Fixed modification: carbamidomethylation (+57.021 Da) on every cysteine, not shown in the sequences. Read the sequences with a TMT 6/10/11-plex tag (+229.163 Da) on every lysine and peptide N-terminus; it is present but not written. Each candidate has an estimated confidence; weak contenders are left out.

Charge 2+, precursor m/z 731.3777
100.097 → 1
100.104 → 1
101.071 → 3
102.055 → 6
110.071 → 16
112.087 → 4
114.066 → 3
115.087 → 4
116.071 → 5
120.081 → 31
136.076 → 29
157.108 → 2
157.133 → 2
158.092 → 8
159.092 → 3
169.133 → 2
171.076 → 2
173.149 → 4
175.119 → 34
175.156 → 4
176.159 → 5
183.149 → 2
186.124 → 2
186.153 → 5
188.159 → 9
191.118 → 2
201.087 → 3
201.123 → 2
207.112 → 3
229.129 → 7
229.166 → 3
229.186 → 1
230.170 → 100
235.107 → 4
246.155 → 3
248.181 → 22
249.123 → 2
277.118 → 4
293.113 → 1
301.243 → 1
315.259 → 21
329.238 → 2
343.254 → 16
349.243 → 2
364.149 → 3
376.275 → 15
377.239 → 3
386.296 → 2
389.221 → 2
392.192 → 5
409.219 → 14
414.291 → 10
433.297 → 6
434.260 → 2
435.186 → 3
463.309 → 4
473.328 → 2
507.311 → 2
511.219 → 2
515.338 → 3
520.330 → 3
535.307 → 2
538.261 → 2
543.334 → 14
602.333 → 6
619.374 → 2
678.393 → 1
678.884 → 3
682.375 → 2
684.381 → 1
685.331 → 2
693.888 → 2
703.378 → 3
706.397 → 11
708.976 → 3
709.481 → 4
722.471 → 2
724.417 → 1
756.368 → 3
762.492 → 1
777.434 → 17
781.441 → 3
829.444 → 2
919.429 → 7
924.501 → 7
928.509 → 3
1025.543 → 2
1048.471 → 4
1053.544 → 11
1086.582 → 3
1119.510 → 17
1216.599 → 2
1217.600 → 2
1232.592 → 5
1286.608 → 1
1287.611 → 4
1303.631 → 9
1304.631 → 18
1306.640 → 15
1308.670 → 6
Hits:
#1 IAEYAFEYAR (very strong)
Modified residues: only the fixed ones | Calculated monoisotopic mass: 1460.7503 Da | Precursor error: -6.4 ppm | Share of listed intensity explained: 63% | Bond coverage: 9 of 9 | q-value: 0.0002 | Source protein: Isocitrate dehydrogenase [NAD] subunit, mitochondrial (IDH3A, A0A669F0X1) | Residues: 207-216
Peak assignments: cleaved tag = 230.170, y1 = 175.119, F immonium = 120.081, Y immonium = 136.076, a1 = 315.259, b5 = 777.434, y9 = 1119.510, b1 = 343.254, y3 = 409.219, b3 = 543.334, b4 = 706.397, b7 = 1053.544, b2 = 414.291, y1-NH3 = 158.092, y7 = 919.429, b6 = 924.501, y2-NH3 = 229.129, E immonium = 102.055, y3-NH3 = 392.192, R-NH3 immonium = 112.087, internal FE = 277.118, internal YA = 235.107, y8 = 1048.471, y2 = 246.155, internal AEY = 364.149, y6 = 756.368, a3 = 515.338, internal YA-CO = 207.112, internal AE = 201.087, internal AEYA = 435.186, y4 = 538.261, a2 = 386.296, b8 M+1 = 1217.600, internal FE-CO = 249.123, b8 = 1216.599, a7 = 1025.543, y5 = 685.331, internal EYAF = 511.219, y1-H2O = 157.108, internal EY = 293.113
Another precursor seems to contribute: FGTFGGFGSK (2+), giving y1 = 376.275, b2 = 434.260, y2 = 463.309, y3 = 520.330, b3 = 535.307, b4 = 682.375, y5 = 724.417, y6 = 781.441, y7 = 928.509, y9 = 1086.582

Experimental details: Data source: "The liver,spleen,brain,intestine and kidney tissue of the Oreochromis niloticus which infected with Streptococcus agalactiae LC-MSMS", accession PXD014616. Sample organism: Oreochromis niloticus niloticus. Tissue lysis in urea/SDS, reduction, alkylation, trypsin digestion, TMT labelling, pooling, high-pH reversed-phase fractionation, then nanoLC C18 with Q Exactive MS/MS (m/z 350-1300). Conditions of this sample: fraction: 10. Proteins were digested with trypsin. Precursors were fragmented using HCD; instrument: Q Exactive.